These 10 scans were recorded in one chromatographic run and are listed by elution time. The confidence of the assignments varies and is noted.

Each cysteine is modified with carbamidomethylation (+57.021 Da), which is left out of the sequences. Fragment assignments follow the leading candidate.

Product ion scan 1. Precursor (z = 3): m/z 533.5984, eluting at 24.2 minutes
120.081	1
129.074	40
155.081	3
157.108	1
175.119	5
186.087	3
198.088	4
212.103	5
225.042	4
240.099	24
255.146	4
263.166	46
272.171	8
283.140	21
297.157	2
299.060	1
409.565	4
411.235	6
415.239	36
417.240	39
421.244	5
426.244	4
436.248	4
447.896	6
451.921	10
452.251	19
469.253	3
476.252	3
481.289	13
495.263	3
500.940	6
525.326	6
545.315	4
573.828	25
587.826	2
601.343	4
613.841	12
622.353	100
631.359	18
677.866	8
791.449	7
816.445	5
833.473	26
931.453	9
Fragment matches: 155.08 is internal PG | 157.11 is y1-H2O+ | 175.12 is y1+ | 186.09 is internal GQ | 240.10 is b2-H2O+ | 255.15 is y2-NH3+ | 263.17 is y4++ | 272.17 is y2+ | 283.14 is internal QPG | 411.24 is internal PGQK | 417.24 is y8-H3PO4++ | 447.90 is y12+++ | 481.29 is y9-H3PO4++ | 500.94 is p-H3PO4+++ | 525.33 is y4+ | 545.32 is y10-H3PO4++ | 573.83 is y11-H3PO4++ | 622.35 is y12-H3PO4++ | 833.47 is y8-H3PO4+ | 931.45 is y8+
Hits:
1. [+42.0106]-SQPGQKPAAS[+79.9663]PRPR [high, 99%]

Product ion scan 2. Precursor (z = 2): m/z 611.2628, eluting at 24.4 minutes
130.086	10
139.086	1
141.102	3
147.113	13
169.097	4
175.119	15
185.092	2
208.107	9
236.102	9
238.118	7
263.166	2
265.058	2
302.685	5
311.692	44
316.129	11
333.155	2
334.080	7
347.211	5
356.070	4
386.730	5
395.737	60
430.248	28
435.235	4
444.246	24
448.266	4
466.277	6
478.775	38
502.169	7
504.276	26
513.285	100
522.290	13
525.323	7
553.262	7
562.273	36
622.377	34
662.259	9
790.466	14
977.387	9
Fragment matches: 141.10 is internal PA-CO | 169.10 is internal PA | 175.12 is y1+ | 265.06 is b2+ | 311.69 is y5++ | 334.08 is b3-H3PO4+ | 347.21 is y6++ | 395.74 is y7++ | 430.25 is y8-H3PO4++ | 448.27 is internal PPPR | 478.78 is y9-H3PO4++ | 502.17 is b5-H3PO4+ | 525.32 is y4+ | 562.27 is p-H3PO4++ | 622.38 is y5+ | 790.47 is y7+
Hits:
1. S[+79.9663]PS[+79.9663]PAPPPRR [high, 99%]

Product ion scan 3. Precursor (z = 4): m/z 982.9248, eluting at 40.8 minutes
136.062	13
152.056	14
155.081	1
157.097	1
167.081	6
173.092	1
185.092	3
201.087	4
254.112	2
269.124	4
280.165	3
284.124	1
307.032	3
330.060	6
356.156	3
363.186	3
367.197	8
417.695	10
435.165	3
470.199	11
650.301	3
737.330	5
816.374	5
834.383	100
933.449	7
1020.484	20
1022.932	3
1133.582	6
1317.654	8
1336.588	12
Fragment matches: 155.08 is internal PG | 157.10 is internal PS-CO | 167.08 is internal PS-H2O | 173.09 is a2+ | 185.09 is internal PS | 201.09 is b2+ | 269.12 is internal PGN | 284.12 is b3-H2O+ | 356.16 is internal PGNS | 363.19 is y3+ | 417.70 is y8++ | 470.20 is internal PGNSN | 650.30 is y6+ | 737.33 is y7+ | 816.37 is y8-H2O+ | 834.38 is y8+ | 933.45 is y9+ | 1020.48 is y10+ | 1022.93 is b20-H3PO4++ | 1317.65 is y13+ | 1336.59 is b12+
Hits:
1. AETASQSQRS[+79.9663]PISDNSGCDAPGNSNPSLSVPSSAESEK [low, 50%]
2. AETASQS[+79.9663]QRSPISDNSGCDAPGNSNPSLSVPSSAESEK [very low, 10%]
3. AETAS[+79.9663]QSQRSPISDNSGCDAPGNSNPSLSVPSSAESEK [very low, 10%]
4. AET[+79.9663]ASQSQRSPISDNSGCDAPGNSNPSLSVPSSAESEK [very low, 10%]

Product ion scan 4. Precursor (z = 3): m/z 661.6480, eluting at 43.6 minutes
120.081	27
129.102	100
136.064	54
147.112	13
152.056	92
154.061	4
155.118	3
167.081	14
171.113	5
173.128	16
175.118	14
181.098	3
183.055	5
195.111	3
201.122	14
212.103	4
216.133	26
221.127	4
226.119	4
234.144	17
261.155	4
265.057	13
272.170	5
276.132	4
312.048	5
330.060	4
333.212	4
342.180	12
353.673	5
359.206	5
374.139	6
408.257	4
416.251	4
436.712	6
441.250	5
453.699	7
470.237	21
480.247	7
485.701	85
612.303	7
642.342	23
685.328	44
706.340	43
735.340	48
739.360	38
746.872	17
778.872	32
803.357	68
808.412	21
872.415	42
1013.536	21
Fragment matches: 120.08 is immonium F | 129.10 is y1-H2O+ | 147.11 is y1+ | 173.13 is a2+ | 201.12 is b2+ | 216.13 is y2-H2O+ | 234.14 is y2+ | 333.21 is y3+ | 342.18 is internal PPF | 353.67 is y6++ | 374.14 is internal PEM[+15.9949] | 408.26 is b4-H2O+ | 416.25 is y4-CH4SO+ | 436.71 is y8-H3PO4++ | 441.25 is b8-H2O++ | 453.70 is y8-CH4SO++ | 470.24 is internal PPFQ | 480.25 is y4+ | 485.70 is y8++ | 642.34 is y6-CH4SO+ | 685.33 is internal PPFQTN | 706.34 is y6+ | 778.87 is y14-H3PO4++ | 872.42 is y8-H3PO4+ | 1013.54 is b9+
Hits:
1. LSKPPFQTNPS[+79.9663]PEM[+15.9949]VSK [high, 99%]

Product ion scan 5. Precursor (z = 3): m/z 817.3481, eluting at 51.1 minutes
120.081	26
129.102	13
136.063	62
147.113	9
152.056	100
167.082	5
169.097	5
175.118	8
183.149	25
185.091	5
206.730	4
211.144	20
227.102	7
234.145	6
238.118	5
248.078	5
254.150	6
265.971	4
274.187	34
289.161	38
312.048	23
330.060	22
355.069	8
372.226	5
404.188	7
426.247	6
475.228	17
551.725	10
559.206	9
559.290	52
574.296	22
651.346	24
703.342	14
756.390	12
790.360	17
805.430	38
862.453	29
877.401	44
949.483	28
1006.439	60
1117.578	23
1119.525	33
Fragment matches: 175.12 is y1+ | 238.12 is y4++ | 289.16 is y2+ | 404.19 is y3+ | 475.23 is y4+ | 574.30 is y5+ | 703.34 is y6+ | 790.36 is y7+ | 877.40 is y8+ | 1006.44 is y9+ | 1119.53 is y10+
Hits:
1. GHDEGSS[+79.9663]LEEPLIESSEVADNR [low, 45%]
2. GHDEGS[+79.9663]SLEEPLIESSEVADNR [low, 45%]

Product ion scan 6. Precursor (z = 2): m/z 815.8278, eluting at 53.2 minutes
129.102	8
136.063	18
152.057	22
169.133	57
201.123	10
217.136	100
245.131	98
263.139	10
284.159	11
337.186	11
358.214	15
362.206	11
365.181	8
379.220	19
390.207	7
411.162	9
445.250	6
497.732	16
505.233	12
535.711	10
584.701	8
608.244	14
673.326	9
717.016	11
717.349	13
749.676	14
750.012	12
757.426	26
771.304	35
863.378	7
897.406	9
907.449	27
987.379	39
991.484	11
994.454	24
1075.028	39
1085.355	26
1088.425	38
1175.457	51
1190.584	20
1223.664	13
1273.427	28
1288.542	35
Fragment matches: 129.10 is y1-H2O+ | 201.12 is internal LS | 217.14 is a2+ | 245.13 is b2+ | 358.21 is b3+ | 411.16 is y3+ | 445.25 is b4+ | 584.70 is y9-H2O++ | 608.24 is y5-H3PO4+ | 771.30 is y6-H3PO4+ | 987.38 is y8-H3PO4+ | 994.45 is b9-H3PO4+ | 1085.36 is y8+ | 1088.43 is y9-H3PO4+ | 1175.46 is y10-H3PO4+ | 1273.43 is y10+ | 1288.54 is y11-H3PO4+
Hits:
1. LMLSTSEYS[+79.9663]QS[+79.9663]PK [fairly high, 95%]

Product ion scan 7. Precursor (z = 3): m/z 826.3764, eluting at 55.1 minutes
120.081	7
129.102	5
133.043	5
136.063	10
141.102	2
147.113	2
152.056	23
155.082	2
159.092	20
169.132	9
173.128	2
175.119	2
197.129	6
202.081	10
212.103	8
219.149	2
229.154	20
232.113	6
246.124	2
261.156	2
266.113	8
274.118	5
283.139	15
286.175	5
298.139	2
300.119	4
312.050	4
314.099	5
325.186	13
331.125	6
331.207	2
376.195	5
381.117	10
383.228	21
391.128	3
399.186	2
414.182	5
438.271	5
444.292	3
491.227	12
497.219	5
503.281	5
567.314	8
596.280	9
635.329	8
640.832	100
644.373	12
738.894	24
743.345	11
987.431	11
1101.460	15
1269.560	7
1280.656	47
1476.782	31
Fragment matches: 133.04 is immonium C(cam) | 169.13 is internal VP-CO | 175.12 is y1+ | 197.13 is internal VP | 283.14 is b3-H3PO4+ | 331.21 is y3+ | 381.12 is b3+ | 391.13 is internal TEC | 414.18 is b4-H3PO4+ | 444.29 is y4+ | 640.83 is y12++ | 644.37 is y6+ | 738.89 is y14++ | 1280.66 is y12+ | 1476.78 is y14+
Hits:
1. S[+79.9663]VNMTECVPVPSSEHVAEIVGR [fairly high, 90%]

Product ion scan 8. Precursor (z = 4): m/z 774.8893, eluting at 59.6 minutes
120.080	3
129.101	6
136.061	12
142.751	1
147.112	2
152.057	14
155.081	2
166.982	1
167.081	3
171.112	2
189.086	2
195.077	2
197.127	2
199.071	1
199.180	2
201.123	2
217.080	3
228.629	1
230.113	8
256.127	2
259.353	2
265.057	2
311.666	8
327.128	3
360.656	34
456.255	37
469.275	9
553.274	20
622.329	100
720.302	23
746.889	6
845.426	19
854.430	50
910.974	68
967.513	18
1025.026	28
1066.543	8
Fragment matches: 120.08 is immonium F | 155.08 is internal PG | 171.11 is internal GL | 189.09 is internal DT-CO | 197.13 is internal VP | 199.07 is internal DT-H2O | 217.08 is internal DT | 228.63 is y4++ | 230.11 is internal TQ | 256.13 is internal PAS | 265.06 is internal PS[+79.9663] | 311.67 is y6-H3PO4++ | 360.66 is y6++ | 456.26 is y4+ | 622.33 is y6-H3PO4+ | 720.30 is y6+ | 746.89 is b15++ | 845.43 is b17-H2O++ | 854.43 is b17++ | 910.97 is b18++ | 967.51 is b19++ | 1025.03 is b20++ | 1066.54 is b21-H2O++
Hits:
1. KPASMGFPGLQIGHASQLLDTQVPS[+79.9663]PPSR [fairly high, 90%]

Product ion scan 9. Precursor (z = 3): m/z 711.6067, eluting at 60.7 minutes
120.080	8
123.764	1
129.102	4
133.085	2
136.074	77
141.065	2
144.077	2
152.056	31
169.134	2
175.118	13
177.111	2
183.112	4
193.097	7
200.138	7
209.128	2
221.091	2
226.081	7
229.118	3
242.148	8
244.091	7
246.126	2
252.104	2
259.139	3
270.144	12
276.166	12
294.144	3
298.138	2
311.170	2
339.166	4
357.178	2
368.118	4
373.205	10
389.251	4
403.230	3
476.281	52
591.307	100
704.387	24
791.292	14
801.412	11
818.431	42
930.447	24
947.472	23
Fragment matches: 136.07 is immonium Y | 175.12 is y1+ | 193.10 is internal GY-CO | 221.09 is internal GY | 226.08 is internal EN-H2O | 229.12 is internal ID | 244.09 is internal EN | 259.14 is y2-NH3+ | 270.14 is b3-H3PO4+ | 276.17 is y2+ | 357.18 is b4-H3PO4+ | 368.12 is b3+ | 389.25 is y3+ | 476.28 is y4+ | 591.31 is y5+ | 704.39 is y6+ | 801.41 is y7-NH3+ | 818.43 is y7+ | 930.45 is y8-NH3+ | 947.47 is y8+
Hits:
1. SS[+79.9663]LSS[+79.9663]NDDGYENIDSLTR [very low, 35%]
2. S[+79.9663]SLSS[+79.9663]NDDGYENIDSLTR [very low, 30%]
3. SSLS[+79.9663]S[+79.9663]NDDGYENIDSLTR [very low, 5%]
4. SS[+79.9663]LS[+79.9663]SNDDGYENIDSLTR [very low, 5%]

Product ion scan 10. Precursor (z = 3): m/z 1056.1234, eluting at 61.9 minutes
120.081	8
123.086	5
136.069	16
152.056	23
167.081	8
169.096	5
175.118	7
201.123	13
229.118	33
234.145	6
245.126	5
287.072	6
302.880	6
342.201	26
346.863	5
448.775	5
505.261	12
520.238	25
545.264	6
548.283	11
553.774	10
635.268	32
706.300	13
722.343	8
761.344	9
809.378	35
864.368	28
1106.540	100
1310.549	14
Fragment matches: 175.12 is y1+ | 201.12 is a2+ | 229.12 is b2+ | 342.20 is b3+ | 505.26 is b4+ | 545.26 is y11-NH3++ | 548.28 is y5+ | 553.77 is y11++ | 722.34 is y7+ | 809.38 is y8+ | 1106.54 is y11+
Hits:
1. DLIYINDEDPSSSIES[+79.9663]SDPSLSSSATSNR [very low, 20%]
2. DLIYINDEDPS[+79.9663]SSIESSDPSLSSSATSNR [very low, 20%]
3. DLIYINDEDPSSS[+79.9663]IESSDPSLSSSATSNR [very low, 15%]
4. DLIYINDEDPSS[+79.9663]SIESSDPSLSSSATSNR [very low, 15%]

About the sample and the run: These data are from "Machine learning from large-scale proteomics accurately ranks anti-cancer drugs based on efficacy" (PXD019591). The sample was obtained from Homo sapiens. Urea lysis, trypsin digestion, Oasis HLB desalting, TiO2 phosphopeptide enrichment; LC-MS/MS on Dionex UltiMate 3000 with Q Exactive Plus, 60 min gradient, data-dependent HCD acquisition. Recorded for this sample: material: cancer cell line. The protein sample was treated with trypsin for digestion. The data come from Q Exactive Plus.